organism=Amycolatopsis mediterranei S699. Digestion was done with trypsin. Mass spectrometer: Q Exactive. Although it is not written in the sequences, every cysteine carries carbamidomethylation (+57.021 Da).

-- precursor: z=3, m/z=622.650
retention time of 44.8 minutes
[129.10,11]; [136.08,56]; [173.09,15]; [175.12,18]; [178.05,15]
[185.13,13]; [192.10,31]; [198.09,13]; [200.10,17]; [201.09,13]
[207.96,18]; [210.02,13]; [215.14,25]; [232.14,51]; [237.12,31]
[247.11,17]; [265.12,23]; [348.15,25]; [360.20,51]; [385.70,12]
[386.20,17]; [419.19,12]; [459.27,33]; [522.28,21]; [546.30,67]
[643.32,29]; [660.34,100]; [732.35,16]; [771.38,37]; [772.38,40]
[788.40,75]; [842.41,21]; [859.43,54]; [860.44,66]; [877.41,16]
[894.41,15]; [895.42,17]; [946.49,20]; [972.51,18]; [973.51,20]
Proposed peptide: YTTALGSAELAQNSVQGR, 0.99
Modified residues: none | Matched intensity: 67% | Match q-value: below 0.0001 | Protein match: Phage shock protein A (RAM_32210, A0A9R0P280) | Location: 197-214 | Observed mass: 1864.928 Da
Ion assignments:
- imm Y, 136.08
- int(TA), 173.09
- y1, 175.12
- int(AL), 185.13
- int(AQ), 200.10
- int(AE), 201.09
- y2, 232.14
- a2, 237.12
- b2-H2O, 247.11
- b2, 265.12
- b3-H2O, 348.15
- y3, 360.20
- y7-H2O++, 385.70
- b4-H2O, 419.19
- y4, 459.27
- y5, 546.30
- y6-NH3, 643.32
- y6, 660.34
- y7-NH3, 771.38
- y7, 788.40
- y8-NH3, 842.41
- y8, 859.43
- b9, 894.41